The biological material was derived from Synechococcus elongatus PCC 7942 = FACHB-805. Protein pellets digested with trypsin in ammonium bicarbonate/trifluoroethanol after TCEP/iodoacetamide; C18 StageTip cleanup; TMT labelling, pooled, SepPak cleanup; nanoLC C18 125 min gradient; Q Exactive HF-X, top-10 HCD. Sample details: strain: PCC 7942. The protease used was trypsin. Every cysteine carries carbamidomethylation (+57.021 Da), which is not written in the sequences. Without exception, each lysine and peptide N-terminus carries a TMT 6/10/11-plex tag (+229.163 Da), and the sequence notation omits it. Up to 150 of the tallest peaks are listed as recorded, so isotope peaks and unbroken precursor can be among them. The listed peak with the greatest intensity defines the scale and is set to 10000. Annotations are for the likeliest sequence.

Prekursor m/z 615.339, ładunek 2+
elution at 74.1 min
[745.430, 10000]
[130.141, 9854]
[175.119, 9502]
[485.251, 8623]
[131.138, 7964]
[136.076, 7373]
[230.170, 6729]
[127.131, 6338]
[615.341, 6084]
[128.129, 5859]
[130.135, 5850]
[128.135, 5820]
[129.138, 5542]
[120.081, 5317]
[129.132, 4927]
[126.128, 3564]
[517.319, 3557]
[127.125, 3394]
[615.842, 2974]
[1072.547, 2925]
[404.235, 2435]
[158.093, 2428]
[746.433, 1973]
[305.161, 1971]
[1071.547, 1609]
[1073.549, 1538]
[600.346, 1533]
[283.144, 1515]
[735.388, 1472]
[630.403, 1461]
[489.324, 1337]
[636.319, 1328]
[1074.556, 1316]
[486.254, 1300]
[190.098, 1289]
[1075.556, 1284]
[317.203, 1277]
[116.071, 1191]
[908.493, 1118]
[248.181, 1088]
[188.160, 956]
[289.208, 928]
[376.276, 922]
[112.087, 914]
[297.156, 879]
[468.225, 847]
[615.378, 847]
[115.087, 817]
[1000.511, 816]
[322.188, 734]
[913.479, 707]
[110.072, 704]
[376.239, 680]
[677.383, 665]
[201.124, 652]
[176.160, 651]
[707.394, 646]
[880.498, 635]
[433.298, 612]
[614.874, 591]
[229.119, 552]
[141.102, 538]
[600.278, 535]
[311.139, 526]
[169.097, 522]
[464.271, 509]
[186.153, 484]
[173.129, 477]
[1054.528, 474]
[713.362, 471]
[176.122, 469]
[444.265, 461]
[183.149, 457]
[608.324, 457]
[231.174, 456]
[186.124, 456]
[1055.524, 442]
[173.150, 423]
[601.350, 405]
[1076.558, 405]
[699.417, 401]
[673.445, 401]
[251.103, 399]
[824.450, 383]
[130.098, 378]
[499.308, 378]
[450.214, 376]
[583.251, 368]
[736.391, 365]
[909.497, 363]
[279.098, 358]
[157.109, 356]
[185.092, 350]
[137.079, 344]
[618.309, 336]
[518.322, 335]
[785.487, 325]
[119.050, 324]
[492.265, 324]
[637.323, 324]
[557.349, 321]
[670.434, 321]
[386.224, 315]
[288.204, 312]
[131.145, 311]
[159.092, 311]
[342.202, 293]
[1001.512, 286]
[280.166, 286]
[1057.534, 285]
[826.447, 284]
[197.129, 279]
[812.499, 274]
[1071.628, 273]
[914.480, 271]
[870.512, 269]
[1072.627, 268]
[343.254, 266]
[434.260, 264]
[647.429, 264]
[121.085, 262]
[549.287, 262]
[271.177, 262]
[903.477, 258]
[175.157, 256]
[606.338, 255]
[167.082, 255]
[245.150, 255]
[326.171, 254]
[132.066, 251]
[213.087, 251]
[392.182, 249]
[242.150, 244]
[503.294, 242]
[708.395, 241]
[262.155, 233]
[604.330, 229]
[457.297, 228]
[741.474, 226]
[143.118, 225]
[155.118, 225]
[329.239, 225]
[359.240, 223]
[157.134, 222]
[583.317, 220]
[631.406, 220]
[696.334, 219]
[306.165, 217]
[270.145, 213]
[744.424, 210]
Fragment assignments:
y1 +R: 175.12
y2 +F: 322.19
y3 +Y: 485.25
y4 +D: 600.28
y5 +L: 713.36
y6 +I: 826.45
y7 +S: 913.48
b1 +S: 317.20
b2 +S: 404.24
b3 +I: 517.32
b4 +L: 630.40
b5 +D: 745.43
b6 +Y: 908.49
y1-18: 157.11
y1-17: 158.09
y2-17: 305.16
y3-17: 468.23
y4-17: 583.25
y5-17: 696.33
b2-18: 386.22
b3-18: 499.31
a1: 289.21
a2: 376.24
a3: 489.32
a6: 880.50
p-18^2: 606.34
p^2: 615.34
int. SI-28: 173.13
int. SI: 201.12
int. LD: 229.12
int. DY-28: 251.10
int. DY: 279.10
int. YF-28: 283.14
int. YF: 311.14
int. ILD: 342.20
int. LDY: 392.18
R-17 immonium: 112.09
F immonium: 120.08
Y immonium: 136.08
tag ion: 230.17
reporter: 126.13
reporter: 127.13
reporter: 127.13
reporter: 128.13
reporter: 128.14
reporter: 129.13
reporter: 129.14
reporter: 130.14
reporter: 130.14
reporter: 131.14
reporter: 131.15
F immonium isotope: 121.09
Y immonium isotope: 137.08
y1 isotope: 176.12
tag ion isotope: 231.17
y2-17 isotope: 306.17
y3 isotope: 486.25
b3 isotope: 518.32
p^2 isotope: 615.84
b4 isotope: 631.41
b5 isotope: 746.43
b6 isotope: 909.50
y7 isotope: 914.48
First choice: SSILDYFR (99%)
PTMs: only the fixed ones; Theoretical neutral mass: 1228.6655 Da; Share of listed intensity explained: 77%; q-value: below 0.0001; Observed mass: 1228.663 Da; Residues the ladder does not order: none